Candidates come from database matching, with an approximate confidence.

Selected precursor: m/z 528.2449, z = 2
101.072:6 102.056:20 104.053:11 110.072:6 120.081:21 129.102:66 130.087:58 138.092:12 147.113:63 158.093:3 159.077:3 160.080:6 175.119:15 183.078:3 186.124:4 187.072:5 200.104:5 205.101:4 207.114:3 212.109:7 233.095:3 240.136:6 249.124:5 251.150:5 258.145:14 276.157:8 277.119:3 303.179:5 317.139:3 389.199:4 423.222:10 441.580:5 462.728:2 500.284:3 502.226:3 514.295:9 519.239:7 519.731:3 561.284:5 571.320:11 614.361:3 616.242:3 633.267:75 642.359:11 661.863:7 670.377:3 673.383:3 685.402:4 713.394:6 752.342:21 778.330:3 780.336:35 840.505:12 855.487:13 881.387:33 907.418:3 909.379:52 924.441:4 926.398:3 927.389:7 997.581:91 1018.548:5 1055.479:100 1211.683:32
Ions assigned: y1 +K 147.113 | y2 +E 276.157 | y3 +F 423.222 | y7 924.441 | y7++ 462.728 | b2 +MT 233.095 | b3 +R 389.199 | b5 +ED 633.267 | b5++ 317.139 | b6 +F 780.336 | b7 +E 909.379 | y1-H2O 129.102 | y1-NH3 130.087 | y2-H2O 258.145 | y7-NH3 907.418 | b5-NH3 616.242 | a2 205.101 | a6 752.342 | a7 881.387 | precursor-H2O++ 519.239 | precursor-NH3++ 519.731 | precursor 1055.479 | internal-TRED 502.226 | E immonium 102.056 | M immonium 104.053 | F immonium 120.081
Possible sequences:
1) MTREDFEK (prob. 0.99)
PTMs: none
Elemental formula: C44H70N12O16S
Mass error: -0.1 ppm
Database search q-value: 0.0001
Precursor neutral mass: 1054.475 Da

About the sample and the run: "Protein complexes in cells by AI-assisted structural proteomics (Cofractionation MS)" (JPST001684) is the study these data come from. Taxonomy: Bacillus subtilis subsp. subtilis str. 168. Sample conditions: strain: 168. The enzyme used for digestion was trypsin. Mass spectrometer: Q Exactive.